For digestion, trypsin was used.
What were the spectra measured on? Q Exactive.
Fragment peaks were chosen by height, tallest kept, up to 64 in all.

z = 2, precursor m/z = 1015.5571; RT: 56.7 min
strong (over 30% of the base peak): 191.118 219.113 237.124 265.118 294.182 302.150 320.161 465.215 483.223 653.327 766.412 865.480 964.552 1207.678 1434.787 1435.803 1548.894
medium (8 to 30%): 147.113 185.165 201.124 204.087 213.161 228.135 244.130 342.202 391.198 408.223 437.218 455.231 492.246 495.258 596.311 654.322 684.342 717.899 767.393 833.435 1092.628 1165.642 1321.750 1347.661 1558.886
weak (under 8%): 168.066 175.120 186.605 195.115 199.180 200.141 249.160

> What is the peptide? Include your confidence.
#1 AFTYINLDKVVLGTSNFK | firm

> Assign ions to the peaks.
y1: 147.113
internal-VL-CO: 185.165
a2: 191.118
internal-IN-CO: 200.141
internal-VL: 213.161
b2: 219.113
internal-IN: 228.135
internal-TY-CO: 237.124
internal-DK: 244.130
internal-TY: 265.118
y2: 294.182
b3-H2O: 302.150
b3: 320.161
y3-NH3: 391.198
y3: 408.223
a4: 455.231
b4-H2O: 465.215
b4: 483.223
internal-TYIN: 492.246
y4: 495.258
b5: 596.311
y6: 653.327
b13^2: 717.899
y7: 766.412
y8: 865.480
y9: 964.552
y10: 1092.628
b10: 1165.642
y11: 1207.678
b13: 1434.787
b13 13C: 1435.803

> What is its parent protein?
Transferrin receptor protein 1 (Tfrc, Q62351), residues 481 to 498.

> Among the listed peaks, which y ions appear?
y1, y2, y3, y4, y6, y7, y8, y9, y10 and y11.